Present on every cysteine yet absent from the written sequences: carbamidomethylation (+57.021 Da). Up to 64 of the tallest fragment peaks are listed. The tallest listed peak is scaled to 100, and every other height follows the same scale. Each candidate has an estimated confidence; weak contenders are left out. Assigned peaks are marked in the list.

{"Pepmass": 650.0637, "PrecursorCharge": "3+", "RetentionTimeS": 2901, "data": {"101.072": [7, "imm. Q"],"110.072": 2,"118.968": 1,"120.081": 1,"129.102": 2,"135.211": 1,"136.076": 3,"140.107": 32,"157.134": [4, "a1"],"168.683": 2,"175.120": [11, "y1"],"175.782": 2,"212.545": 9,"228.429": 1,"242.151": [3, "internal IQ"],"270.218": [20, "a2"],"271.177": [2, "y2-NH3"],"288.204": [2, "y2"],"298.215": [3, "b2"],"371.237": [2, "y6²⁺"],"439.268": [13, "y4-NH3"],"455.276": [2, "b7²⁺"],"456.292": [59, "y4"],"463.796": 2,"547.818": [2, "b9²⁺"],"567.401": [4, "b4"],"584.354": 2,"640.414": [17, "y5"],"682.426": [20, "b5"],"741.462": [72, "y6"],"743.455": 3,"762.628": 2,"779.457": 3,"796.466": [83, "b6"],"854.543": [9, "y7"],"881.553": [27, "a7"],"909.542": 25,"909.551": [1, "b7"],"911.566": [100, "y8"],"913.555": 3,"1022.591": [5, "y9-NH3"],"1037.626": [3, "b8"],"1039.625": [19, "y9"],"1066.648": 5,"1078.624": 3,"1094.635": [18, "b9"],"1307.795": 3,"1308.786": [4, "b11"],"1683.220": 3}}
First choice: K[+56.0262]ILRDNIQGITK[+56.0262]PAIR
Certainty: high
Modified residues: propionylation on K1 and propionylation on K12; Theoretical neutral mass: 1947.1629 Da; Bond coverage: 12 of 15; Source protein: Histone H4 (HHF1, P02309); Position in protein: 21-36

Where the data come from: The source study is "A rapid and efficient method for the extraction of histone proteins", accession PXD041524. Organism(s): Saccharomyces cerevisiae. The proteins were cleaved with trypsin. Instrument | Q Exactive HF.